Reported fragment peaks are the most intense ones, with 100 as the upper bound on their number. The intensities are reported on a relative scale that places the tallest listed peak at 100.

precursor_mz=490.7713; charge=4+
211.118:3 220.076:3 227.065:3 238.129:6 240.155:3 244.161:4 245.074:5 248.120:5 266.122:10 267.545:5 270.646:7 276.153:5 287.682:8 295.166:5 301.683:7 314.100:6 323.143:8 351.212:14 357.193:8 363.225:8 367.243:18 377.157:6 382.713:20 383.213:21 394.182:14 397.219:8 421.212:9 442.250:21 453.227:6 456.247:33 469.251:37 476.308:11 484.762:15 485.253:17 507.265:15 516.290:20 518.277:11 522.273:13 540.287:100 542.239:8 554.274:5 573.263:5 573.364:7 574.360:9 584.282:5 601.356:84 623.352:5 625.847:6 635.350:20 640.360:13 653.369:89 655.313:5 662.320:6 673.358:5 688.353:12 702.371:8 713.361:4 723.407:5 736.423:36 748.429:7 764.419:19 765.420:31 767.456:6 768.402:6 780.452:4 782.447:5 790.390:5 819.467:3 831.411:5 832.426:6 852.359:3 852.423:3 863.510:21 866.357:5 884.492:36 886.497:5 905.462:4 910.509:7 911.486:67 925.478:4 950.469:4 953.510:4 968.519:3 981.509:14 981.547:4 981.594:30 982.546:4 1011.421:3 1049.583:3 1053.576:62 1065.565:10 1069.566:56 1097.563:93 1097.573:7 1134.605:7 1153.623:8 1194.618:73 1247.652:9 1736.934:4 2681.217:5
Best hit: PIRPHYFWPLLAGHQK
Assignment confidence: near certain, 99%
Could also be: none found
PTMs: none; Monoisotopic mass: 1959.0632 Da; Share of listed intensity explained: 53%; Protein: Leucine-rich PPR motif-containing protein, mitochondrial (Lrpprc, Q6PB66); Position in protein: 435-450; Observed mass: 1959.056 Da
Explained peaks:
469.251 y4+
540.287 y5+
270.646 y5++
653.369 y6+
863.510 y8+
1049.583 y9+
367.243 b3+
601.356 b5+
764.419 b6+
382.713 b6++
911.486 b7+
456.247 b7++
1097.563 b8+
1194.618 b9+
573.364 a5+
736.423 a6+
1069.566 a8+
238.129 internal HQ-CO
266.122 internal HQ
323.143 internal GHQ
394.182 internal AGHQ

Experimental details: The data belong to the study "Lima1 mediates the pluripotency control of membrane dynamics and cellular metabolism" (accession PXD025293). The sample was prepared from Mus musculus. Conditions of this sample: treatment: proximity-dependent biotinylation of Lima1 interactors; extract: anti-biotin antibody enrichment of biotinylated peptides. The proteins underwent trypsin digestion. Tandem mass spectra were obtained on timsTOF Pro. Charge deconvolution was applied to those fragments whose charge was readable.